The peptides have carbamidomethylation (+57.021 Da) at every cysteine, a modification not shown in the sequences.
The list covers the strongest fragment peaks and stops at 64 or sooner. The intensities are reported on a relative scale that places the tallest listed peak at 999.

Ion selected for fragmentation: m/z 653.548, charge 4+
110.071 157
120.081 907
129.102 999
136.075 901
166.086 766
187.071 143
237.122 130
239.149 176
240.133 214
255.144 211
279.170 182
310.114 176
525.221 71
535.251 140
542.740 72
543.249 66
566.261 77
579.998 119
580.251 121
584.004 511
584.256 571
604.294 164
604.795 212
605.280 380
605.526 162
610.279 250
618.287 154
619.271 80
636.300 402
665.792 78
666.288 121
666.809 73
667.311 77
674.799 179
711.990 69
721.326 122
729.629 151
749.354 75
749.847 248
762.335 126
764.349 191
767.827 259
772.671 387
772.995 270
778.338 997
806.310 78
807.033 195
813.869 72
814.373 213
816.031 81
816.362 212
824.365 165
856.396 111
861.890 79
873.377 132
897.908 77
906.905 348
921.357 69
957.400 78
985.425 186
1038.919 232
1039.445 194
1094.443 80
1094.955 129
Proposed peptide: KQYDTYGEEGLKDGHQSSHGDIF (confidence 90%)
PTMs: none
Theoretical neutral mass: 2610.1623 Da
Intensity explained: 48%
Peak assignments: H immonium (110.07), b2-H2O²⁺ (120.08), Y immonium (136.08), y1 (166.09), int. GE (187.07), b2-H2O (239.15), b2-NH3 (240.13), y2 (279.17), int. DGH (310.11), b4 (535.25), y10²⁺ (542.74), b5-H2O (618.29), b5-NH3 (619.27), b5 (636.30), y14²⁺ (749.35), y7 (762.34), b13²⁺ (764.35), b21³⁺ (778.34), y15²⁺ (813.87), b22³⁺ (816.03), b22³⁺ isotope (816.36), y8-NH3 (873.38), y17-H2O²⁺ (897.91), y17²⁺ (906.91), b8 (985.43)

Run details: Sample from Homo sapiens. The data were collected using HCD fragmentation.